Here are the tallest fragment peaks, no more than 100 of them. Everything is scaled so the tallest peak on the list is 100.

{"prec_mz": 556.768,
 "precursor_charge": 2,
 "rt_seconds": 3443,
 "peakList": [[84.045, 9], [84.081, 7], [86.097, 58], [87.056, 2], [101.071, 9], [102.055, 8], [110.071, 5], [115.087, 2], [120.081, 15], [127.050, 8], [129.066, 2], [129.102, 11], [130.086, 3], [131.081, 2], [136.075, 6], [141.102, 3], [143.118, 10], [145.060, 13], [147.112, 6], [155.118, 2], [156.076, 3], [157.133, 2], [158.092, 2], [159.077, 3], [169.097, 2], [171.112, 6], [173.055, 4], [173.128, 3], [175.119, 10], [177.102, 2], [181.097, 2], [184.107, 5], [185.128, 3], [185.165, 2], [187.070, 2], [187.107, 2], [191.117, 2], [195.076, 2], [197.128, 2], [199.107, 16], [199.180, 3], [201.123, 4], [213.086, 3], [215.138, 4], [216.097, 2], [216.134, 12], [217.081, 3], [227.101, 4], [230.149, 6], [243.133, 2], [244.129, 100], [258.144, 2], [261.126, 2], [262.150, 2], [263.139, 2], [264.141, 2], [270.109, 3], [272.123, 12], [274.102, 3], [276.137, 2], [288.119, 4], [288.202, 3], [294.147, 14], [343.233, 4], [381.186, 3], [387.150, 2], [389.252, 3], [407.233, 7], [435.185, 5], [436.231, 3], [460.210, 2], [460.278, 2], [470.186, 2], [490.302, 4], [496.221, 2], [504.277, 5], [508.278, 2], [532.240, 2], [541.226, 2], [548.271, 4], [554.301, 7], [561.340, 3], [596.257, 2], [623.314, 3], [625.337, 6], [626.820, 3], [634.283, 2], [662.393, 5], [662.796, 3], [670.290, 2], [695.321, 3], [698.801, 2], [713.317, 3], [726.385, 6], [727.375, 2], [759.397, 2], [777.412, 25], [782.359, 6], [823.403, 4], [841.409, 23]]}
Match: [+57.0215]-DVDTAFLM[+15.9949]K [70%] or D[+57.0215]VDTAFLM[+15.9949]K [15%]
Localization is not certain.
Organism: Homo sapiens; Measured neutral mass: 1111.521 Da
Matched peaks, taking the likeliest candidate: 84.081 immonium K-NH3 | 86.097 immonium L/I | 120.081 immonium F | 129.102 y1-H2O | 130.086 y1-NH3 | 145.060 a1 | 147.112 y1 | 173.055 b1 | 217.081 DT internal | 230.149 y2-CH4SO | 244.129 a2 | 261.126 LM[+15.9949] internal | 270.109 DTA-H2O internal | 272.123 b2 | 276.137 y2-H2O | 288.119 DTA internal | 294.147 y2 | 343.233 y3-CH4SO | 387.150 b3 | 407.233 y3 | 435.185 DTAF internal | 470.186 b4-H2O | 490.302 y4-CH4SO | 541.226 b5-H2O | 554.301 y4 | 561.340 y5-CH4SO | 625.337 y5 | 726.385 y6 | 777.412 y7-CH4SO | 823.403 y7-H2O | 841.409 y7

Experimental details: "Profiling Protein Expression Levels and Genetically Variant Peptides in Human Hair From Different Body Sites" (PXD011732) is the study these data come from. Origin (species): Homo sapiens. Protein digestion was performed with trypsin. Instrument: Q Exactive; fragmentation: HCD.